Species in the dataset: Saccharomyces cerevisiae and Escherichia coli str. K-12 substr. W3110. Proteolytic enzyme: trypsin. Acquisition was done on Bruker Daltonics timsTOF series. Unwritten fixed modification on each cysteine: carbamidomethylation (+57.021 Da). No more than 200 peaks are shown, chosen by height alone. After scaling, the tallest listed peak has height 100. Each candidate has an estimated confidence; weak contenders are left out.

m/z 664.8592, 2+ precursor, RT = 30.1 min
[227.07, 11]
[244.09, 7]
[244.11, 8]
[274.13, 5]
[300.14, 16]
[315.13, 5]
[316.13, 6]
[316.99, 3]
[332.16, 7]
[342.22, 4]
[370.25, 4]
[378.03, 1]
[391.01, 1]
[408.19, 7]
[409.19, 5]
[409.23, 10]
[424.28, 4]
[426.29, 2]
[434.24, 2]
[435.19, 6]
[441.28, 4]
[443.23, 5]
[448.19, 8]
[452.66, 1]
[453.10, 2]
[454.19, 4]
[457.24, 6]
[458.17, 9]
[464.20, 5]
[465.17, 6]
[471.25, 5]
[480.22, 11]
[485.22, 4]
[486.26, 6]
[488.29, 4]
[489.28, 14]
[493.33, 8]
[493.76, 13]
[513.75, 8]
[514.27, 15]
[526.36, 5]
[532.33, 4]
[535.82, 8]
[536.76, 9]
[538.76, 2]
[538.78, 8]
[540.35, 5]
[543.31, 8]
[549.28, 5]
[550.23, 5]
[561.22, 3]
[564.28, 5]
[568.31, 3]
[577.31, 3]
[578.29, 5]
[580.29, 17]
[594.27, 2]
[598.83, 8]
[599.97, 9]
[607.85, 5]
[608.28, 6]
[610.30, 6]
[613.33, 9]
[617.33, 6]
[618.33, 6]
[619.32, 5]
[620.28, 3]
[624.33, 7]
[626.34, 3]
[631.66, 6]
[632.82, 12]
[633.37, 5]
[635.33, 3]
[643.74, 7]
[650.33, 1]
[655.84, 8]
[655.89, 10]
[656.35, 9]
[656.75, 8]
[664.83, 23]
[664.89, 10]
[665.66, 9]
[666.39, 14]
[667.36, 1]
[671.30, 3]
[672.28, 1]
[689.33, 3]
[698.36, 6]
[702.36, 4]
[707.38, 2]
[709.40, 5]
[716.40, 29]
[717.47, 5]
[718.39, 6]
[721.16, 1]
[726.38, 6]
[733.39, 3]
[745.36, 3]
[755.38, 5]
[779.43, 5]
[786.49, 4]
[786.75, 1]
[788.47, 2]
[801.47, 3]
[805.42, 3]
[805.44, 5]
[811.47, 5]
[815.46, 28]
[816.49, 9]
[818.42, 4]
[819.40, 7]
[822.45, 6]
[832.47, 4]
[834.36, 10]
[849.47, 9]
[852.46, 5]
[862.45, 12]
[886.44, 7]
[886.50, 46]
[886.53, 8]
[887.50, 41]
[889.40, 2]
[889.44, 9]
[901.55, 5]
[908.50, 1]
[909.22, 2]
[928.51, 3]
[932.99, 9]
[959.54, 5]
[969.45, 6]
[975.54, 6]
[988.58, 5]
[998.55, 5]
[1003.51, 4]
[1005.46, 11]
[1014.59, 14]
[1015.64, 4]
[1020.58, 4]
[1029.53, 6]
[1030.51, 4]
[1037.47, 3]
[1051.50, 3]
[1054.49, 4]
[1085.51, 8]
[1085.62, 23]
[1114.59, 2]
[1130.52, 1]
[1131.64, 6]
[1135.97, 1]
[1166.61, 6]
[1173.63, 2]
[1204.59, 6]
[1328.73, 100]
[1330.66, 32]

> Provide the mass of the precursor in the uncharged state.
Mass (neutral) 1327.704 Da, computed as (m/z − 1.00728) × 2.

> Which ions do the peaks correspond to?
488.29: y4 | 617.33: y5 | 716.40: y6 | 815.46: y7 | 886.50: y8 | 1014.59: y9 | 1085.62: y10 | 543.31: y10^2 | 315.13: b3 | 443.23: b4 | 514.27: b5 | 613.33: b6 | 342.22: y3-NH3 | 471.25: y4-NH3 | 598.83: y11-NH3^2 | 656.35: precursor-NH3^2 | 1328.73: precursor | 887.50: y8 13C

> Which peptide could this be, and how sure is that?
DQAKAVVEELAR (very strong)